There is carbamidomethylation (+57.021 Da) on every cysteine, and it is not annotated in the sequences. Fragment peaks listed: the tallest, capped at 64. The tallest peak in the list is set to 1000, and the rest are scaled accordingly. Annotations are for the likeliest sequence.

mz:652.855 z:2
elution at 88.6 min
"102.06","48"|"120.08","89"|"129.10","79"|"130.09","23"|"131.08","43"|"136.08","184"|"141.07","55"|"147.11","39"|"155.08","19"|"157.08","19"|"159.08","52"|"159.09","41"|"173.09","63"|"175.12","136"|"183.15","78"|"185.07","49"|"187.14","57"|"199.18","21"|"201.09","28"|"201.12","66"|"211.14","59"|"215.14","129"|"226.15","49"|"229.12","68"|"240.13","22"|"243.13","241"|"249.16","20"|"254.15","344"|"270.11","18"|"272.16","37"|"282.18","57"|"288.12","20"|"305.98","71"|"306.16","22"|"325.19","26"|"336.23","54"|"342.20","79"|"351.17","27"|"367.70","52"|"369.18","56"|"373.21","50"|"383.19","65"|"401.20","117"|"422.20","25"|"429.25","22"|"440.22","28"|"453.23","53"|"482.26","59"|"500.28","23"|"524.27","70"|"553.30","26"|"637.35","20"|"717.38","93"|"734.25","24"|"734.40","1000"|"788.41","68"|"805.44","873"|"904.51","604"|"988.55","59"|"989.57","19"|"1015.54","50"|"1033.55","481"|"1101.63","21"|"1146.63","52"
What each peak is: y(1) 175.12; y(2) 306.16; y(3) 453.23; y(4) 524.27; y(5) 637.35; y(6) 734.40; y(6)++ 367.70; y(7) 805.44; y(8) 904.51; y(9) 1033.55; y(10) 1146.63; b(2) 159.08; b(3) 272.16; b(4) 401.20; y(6)-NH3 717.38; y(7)-NH3 788.41; y(9)-H2O 1015.54; b(2)-H2O 141.07; b(3)-H2O 254.15; b(4)-H2O 383.19; b(5)-H2O 482.26; b(6)-H2O 553.30; a(2) 131.08; a(4) 373.21; internal PL-CO 183.15; internal TI-CO 187.14; internal EV-CO 201.12; internal PL 211.14; internal TI 215.14; internal EV 229.12; internal IE 243.13; internal APL 282.18; internal IEV 342.20; internal PLAF 429.25; immonium E 102.06; immonium F 120.08
Sequence: GTIEVAPLAFMR
Certainty: 99%
Runners-up: -
Modified residues: none; Chemical formula: C59H97N15O16S; Bond coverage: 10 of 11; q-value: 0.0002; From protein: PhoH-like protein (CD630_24411, Q182C7); Protein positions: 210-221; Species: Clostridioides difficile; Neutral mass: 1303.695 Da; Order not shown by the fragments: G1-T2

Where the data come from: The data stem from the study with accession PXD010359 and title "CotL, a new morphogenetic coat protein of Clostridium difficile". The sample derives from Clostridioides difficile 630. Recorded for this sample: strain: 630; material: spores; extract: total spore proteins, urea 8 M. Cleaved with trypsin. Fragmentation: HCD; instrument: Q Exactive HF.